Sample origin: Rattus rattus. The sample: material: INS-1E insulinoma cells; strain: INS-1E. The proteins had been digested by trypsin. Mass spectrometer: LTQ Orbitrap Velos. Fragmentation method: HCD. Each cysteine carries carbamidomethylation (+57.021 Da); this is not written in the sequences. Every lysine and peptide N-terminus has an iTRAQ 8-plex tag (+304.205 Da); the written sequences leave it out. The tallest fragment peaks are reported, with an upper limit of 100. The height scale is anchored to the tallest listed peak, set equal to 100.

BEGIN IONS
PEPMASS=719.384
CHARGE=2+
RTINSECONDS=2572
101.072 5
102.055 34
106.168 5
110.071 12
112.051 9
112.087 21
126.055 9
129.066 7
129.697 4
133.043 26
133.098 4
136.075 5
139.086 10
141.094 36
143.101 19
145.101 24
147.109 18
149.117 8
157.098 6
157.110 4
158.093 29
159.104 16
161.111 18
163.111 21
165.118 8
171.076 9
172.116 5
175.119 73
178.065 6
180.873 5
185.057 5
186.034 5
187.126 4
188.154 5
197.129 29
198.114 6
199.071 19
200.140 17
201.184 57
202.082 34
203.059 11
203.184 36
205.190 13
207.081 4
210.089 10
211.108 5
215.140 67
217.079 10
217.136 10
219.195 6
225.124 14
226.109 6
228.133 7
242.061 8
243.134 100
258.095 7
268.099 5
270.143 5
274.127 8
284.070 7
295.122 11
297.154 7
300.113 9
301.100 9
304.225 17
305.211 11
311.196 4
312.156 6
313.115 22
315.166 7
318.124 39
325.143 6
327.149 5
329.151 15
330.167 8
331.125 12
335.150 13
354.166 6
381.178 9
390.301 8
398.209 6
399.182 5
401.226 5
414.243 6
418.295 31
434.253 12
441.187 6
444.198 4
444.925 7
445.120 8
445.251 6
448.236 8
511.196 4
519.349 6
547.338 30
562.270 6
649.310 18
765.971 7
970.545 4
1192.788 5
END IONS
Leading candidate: LEIESNICR
Probability correct: 0.99
Also possible: none
Mods: only the fixed ones | Elemental formula: C53[13C]7H104N17[15N]O20S | Theoretical neutral mass: 1436.7600 Da | Share of listed intensity explained: 26% | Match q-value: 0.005 | Observed mass: 1436.753 Da | Residues whose order the peaks leave open: I3-E4
Fragment matches:
102.055	Imm-E
112.087	Imm-R-NH3
133.043	Imm-C(cam)
157.110	y1-H2O
158.093	y1-NH3
175.119	y1
305.211	cleaved tag
318.124	y2-NH3
335.150	y2
390.301	a1
418.295	b1
448.236	y3
519.349	a2
547.338	b2
562.270	y4
649.310	y5